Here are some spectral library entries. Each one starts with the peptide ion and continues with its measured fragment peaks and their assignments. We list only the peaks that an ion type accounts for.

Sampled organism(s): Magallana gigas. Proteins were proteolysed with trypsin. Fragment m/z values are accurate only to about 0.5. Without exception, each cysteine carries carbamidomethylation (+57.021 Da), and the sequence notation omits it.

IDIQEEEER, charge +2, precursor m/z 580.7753
691.30	100% = y5
571.51	96% = p-H2O 2+
466.86	96% = y7 2+
819.31	79% = y6
562.18	66% = y4
932.39	43% = y7
692.29	28% = y5 iso1
820.33	25% = y6 iso1
470.32	24% = b4
304.22	19% = y2
599.23	17% = b5
1047.32	17% = y8
433.19	17% = y3
342.29	16% = b3
933.36	16% = y7 iso1
229.09	14% = b2
544.22	10% = y4-H2O
1048.42	10% = y8 iso1
802.25	10% = y6-NH3
673.25	9% = y5-H2O
801.34	8% = y6-H2O
857.31	8% = b7
452.26	7% = b4-H2O
600.27	7% = b5 iso1
471.26	7% = b4 iso1
524.25	6% = y8 2+
Probability correct: 99%

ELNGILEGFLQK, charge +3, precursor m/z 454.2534
417.97	100% = y7 2+
592.35	89% = y5
527.27	51% = b5
721.42	47% = y6
376.45	40% = b7-H2O 2+
361.44	34% = y6 2+
385.45	33% = b7 2+
509.29	30% = b5-H2O
502.94	30% = y9 2+
320.95	25% = b6 2+
593.35	23% = y5 iso1
559.97	19% = y10 2+
640.37	19% = b6
352.44	18% = y6-H2O 2+
296.94	18% = y5 2+
388.36	17% = y3
311.89	16% = b6-H2O 2+
622.32	15% = b6-H2O
722.39	14% = y6 iso1
528.28	10% = b5 iso1
543.94	9% = b10 2+
243.23	9% = b2
834.46	8% = y7
275.28	7% = y2
575.33	6% = y5-NH3
641.42	5% = b6 iso1
704.37	5% = y6-NH3
147.15	5% = y1
751.41	4% = b7-H2O
225.19	4% = b2-H2O
499.31	4% = a5
474.49	3% = y8 2+
835.48	3% = y7 iso1
769.46	3% = b7
Probability correct: 99%

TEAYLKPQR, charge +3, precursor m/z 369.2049
438.50	100% = y7 2+
231.18	12% = b2
402.98	11% = y6 2+
502.94	10% = y8 2+
203.15	8% = a2
321.46	2% = y5 2+
Probability correct: 98%